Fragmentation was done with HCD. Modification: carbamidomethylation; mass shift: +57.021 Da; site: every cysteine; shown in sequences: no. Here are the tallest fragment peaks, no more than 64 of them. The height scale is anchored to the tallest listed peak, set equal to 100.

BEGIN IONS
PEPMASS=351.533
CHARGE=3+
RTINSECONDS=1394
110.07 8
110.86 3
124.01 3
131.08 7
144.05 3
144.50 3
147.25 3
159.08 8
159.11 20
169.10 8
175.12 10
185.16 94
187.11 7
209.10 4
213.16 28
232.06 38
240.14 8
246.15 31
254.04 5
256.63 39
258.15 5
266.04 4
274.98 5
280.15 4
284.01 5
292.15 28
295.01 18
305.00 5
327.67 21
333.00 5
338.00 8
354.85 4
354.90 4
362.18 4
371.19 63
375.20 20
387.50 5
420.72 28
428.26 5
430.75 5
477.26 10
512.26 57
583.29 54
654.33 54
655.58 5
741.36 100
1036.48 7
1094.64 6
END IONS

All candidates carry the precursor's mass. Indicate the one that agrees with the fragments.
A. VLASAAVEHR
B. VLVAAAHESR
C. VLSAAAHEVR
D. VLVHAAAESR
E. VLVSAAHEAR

Option: E; peptide: VLVSAAHEAR.

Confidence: very high
Matched peaks:
| m/z | ion |
|---|---|
| 110.07 | imm(H) |
| 131.08 | int(SA-CO) |
| 159.08 | int(SA) |
| 159.11 | int(VS-CO) |
| 169.10 | int(VS-H2O) |
| 175.12 | y1 |
| 185.16 | a2 |
| 187.11 | int(VS) |
| 209.10 | int(AH) |
| 213.16 | b2 |
| 240.14 | int(VSA-H2O) |
| 246.15 | y2 |
| 256.63 | y4++ |
| 258.15 | int(VSA) |
| 292.15 | y5++ |
| 327.67 | y6++ |
| 362.18 | y7-H2O++ |
| 371.19 | y7++ |
| 375.20 | y3 |
| 420.72 | y8++ |
| 477.26 | y9++ |
| 512.26 | y4 |
| 583.29 | y5 |
| 654.33 | y6 |
| 741.36 | y7 |